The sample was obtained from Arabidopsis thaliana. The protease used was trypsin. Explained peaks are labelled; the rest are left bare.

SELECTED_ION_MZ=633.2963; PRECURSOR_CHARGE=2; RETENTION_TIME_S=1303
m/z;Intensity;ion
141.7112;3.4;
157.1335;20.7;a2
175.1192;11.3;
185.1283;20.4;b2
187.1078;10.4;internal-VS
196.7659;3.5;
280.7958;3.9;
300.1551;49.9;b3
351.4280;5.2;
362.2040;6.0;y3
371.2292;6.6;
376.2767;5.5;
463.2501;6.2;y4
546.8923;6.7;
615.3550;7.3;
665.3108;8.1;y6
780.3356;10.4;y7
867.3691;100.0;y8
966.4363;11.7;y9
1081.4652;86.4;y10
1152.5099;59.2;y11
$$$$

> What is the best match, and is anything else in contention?
IADVSDSDTSQK (confident)